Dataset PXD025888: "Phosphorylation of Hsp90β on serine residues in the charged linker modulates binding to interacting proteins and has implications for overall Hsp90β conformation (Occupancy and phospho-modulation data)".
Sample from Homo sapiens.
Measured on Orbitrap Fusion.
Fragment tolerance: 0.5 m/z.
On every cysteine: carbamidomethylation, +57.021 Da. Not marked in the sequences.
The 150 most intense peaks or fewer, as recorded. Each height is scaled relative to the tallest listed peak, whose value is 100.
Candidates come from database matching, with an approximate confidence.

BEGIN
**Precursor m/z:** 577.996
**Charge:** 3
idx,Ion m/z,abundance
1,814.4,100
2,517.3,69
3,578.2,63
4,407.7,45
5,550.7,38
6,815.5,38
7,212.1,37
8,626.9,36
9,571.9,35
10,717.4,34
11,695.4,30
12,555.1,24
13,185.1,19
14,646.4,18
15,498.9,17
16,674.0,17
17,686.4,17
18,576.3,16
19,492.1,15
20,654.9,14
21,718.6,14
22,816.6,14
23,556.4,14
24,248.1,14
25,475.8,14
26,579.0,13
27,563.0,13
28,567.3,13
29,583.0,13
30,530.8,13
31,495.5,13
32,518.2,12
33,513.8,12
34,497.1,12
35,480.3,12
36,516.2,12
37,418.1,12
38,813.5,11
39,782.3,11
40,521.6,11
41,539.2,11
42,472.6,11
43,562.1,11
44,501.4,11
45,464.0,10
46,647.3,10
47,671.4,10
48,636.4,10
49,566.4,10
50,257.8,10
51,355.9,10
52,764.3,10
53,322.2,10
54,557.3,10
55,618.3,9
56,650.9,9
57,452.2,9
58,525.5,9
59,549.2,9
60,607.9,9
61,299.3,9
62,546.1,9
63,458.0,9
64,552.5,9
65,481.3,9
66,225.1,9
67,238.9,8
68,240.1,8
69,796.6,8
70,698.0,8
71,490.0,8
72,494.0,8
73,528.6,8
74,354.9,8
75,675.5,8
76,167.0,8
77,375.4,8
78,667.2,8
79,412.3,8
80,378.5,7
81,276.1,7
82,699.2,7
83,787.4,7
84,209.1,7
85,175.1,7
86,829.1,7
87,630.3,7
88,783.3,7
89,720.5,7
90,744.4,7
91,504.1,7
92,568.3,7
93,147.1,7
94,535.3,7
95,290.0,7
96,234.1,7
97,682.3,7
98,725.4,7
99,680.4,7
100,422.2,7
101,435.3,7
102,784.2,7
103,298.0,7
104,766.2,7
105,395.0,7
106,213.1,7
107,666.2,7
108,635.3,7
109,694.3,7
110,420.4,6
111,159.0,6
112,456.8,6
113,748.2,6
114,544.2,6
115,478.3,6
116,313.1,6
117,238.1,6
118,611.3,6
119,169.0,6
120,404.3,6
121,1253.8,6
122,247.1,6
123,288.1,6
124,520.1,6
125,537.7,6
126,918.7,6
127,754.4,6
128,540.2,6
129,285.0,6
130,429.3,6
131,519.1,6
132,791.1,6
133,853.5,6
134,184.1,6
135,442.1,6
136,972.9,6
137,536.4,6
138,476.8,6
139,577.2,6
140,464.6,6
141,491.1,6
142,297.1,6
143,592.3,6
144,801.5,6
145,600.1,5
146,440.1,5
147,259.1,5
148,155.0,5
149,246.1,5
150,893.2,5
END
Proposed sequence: GTALHSSQK[Label:13C(6)15N(2)]PAEPVK[Label:13C(6)15N(2)]R[Label:13C(6)15N(4)]
Estimated probability: 99%
Modified residues: a heavy SILAC label on K9, a heavy SILAC label on K15 and a heavy SILAC label on R16
Chemical formula: C55[13C]18H124N16[15N]8O23
Share of listed intensity explained: 33%
Protein: Serine/threonine-protein kinase 25 (STK25, O00506)
Position in protein: 336-351
Taxon: Homo sapiens
Peak annotations: [(814.4, "y7"), (517.3, "y4"), (407.7, "y7²⁺"), (815.5, "y7 isotope"), (212.1, "b3-H2O"), (626.9, "y11²⁺"), (571.9, "prec-H2O³⁺"), (717.4, "y6"), (695.4, "y12²⁺"), (185.1, "y1"), (646.4, "y5"), (475.8, "y8²⁺"), (567.3, "b6"), (518.2, "y4 isotope"), (480.3, "b5"), (782.3, "b8"), (539.2, "a6"), (647.3, "y5 isotope"), (549.2, "b6-H2O"), (420.4, "y3"), (159.0, "b2")]